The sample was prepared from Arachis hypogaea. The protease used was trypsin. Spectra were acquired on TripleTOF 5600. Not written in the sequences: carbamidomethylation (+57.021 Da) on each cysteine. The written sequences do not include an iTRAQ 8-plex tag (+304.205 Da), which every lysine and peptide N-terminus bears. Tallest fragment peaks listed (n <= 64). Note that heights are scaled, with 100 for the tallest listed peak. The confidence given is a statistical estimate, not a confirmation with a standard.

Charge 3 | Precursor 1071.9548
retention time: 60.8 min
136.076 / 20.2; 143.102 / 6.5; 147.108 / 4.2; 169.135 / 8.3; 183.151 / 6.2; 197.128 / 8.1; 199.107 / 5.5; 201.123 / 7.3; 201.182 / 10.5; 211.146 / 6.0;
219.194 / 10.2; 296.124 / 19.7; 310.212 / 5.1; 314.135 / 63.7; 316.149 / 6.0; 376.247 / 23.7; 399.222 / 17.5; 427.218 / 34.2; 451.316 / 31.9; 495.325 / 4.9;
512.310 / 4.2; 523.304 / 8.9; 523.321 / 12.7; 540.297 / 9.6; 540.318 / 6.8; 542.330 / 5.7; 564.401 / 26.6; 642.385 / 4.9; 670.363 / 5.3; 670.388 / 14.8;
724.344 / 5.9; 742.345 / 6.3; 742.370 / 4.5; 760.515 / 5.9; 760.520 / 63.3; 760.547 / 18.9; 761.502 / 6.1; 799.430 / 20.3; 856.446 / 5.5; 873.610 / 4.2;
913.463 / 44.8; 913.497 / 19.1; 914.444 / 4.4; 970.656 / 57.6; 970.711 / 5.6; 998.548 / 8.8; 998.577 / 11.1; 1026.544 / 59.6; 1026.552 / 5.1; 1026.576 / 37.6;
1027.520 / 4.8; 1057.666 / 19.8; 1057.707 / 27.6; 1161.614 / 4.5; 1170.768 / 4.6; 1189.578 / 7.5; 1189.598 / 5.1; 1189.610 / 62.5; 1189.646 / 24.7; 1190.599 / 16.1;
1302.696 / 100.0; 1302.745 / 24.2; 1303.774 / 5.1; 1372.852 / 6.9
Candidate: AFFEGGIYLPTDIISDISPLPVLK [almost certain]
Molecular formula: C139[13C]14H241N31[15N]2O41
Theoretical neutral mass: 3212.8198 Da
Share of listed intensity explained: 64%
Bond coverage: 17 of 23
Identified fragments: 1302.696 (b9), 314.135 (int(PTD)), 760.520 (y4), 1189.610 (b8), 970.656 (y6), 913.463 (b6), 427.218 (int(LPTD)), 451.316 (y1), 1057.707 (y7), 564.401 (y2), 376.247 (b1), 799.430 (b4), 136.076 (immonium Y), 296.124 (int(PTD-H2O)), 670.388 (b3), 523.321 (b2), 540.297 (int(PTDII)), 197.128 (int(PV)), 201.123 (int(IS)), 1372.852 (y10), 316.149 (int(ISD)), 199.107 (int(PT)), 856.446 (b5), 1026.552 (b7), 310.212 (int(LPV)), 642.385 (a3), 495.325 (a2), 1170.768 (y8), 1161.614 (a8), 873.610 (y5)